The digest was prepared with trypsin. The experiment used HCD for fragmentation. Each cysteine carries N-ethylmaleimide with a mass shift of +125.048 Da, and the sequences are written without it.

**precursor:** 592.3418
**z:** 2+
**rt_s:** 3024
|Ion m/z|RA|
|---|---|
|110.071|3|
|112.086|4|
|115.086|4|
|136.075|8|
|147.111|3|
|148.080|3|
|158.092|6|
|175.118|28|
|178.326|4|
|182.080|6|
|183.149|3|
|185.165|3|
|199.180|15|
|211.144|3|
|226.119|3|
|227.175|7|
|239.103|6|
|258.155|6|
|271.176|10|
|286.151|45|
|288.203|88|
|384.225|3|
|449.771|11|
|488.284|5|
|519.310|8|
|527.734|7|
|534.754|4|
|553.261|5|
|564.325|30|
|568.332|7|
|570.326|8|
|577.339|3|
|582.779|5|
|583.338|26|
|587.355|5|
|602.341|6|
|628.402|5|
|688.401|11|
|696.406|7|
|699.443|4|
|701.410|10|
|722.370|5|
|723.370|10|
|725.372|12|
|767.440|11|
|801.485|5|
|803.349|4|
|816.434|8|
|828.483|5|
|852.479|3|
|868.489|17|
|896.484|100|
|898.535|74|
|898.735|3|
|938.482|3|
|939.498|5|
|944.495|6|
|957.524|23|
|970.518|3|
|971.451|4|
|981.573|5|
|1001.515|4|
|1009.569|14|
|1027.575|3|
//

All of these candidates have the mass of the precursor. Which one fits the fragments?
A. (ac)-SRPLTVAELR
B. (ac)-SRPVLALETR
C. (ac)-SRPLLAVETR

Answer: A

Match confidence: firm
Peak identities:
- 112.09: R-NH3 immonium
- 158.09: y1-NH3
- 175.12: y1
- 183.15: internal PL-CO
- 211.14: internal PL
- 258.16: a2
- 271.18: y2-NH3
- 286.15: b2
- 288.20: y2
- 384.23: b7²⁺
- 449.77: y8²⁺
- 488.28: y4
- 519.31: y9-NH3²⁺
- 570.33: y5-NH3
- 583.34: parent-H2O²⁺
- 587.36: y5
- 688.40: y6
- 696.41: b6
- 767.44: b7
- 801.49: y7
- 868.49: a8
- 896.48: b8
- 898.54: y8
- 981.57: a9
- 1009.57: b9